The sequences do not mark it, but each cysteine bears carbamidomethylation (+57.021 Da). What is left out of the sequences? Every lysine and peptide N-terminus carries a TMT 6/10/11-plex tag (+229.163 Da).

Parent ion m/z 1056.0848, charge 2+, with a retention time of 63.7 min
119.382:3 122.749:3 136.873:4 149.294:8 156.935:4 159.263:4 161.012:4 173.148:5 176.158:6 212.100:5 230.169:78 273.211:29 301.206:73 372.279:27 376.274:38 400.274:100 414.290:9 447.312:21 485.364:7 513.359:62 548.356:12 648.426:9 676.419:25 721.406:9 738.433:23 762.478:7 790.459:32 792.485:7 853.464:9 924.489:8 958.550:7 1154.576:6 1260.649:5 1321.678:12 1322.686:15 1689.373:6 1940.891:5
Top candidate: AVIYNPATQADW[Trp->Kynurenin]TAK
Chance of being right: 0.90
Alternatives: none
PTMs: oxidation to kynurenine on W12 | Matched intensity: 87% | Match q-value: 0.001 | Order not shown by the fragments: P6-A7, T8-Q9
Ions assigned: 376.274 -> y1; 447.312 -> y2; 548.356 -> y3; 738.433 -> y4; 853.464 -> y5; 924.489 -> y6; 1321.678 -> y10; 301.206 -> b1; 400.274 -> b2; 513.359 -> b3; 676.419 -> b4; 790.459 -> b5; 958.550 -> b7; 721.406 -> y4-NH3; 273.211 -> a1; 372.279 -> a2; 485.364 -> a3; 648.426 -> a4; 212.100 -> int(NP); 230.169 -> tag ion; 1322.686 -> y10 isotope

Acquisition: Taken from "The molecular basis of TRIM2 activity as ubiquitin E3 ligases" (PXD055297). Organisms in this study: Homo sapiens and Mus musculus. Experimental condition: method: TMT isobaric labelling, high pH reversed-phase fractionation, nanoLC-MS/MS DDA; fraction: fraction 3. Proteolytic enzyme: trypsin. The fragmentation method was HCD.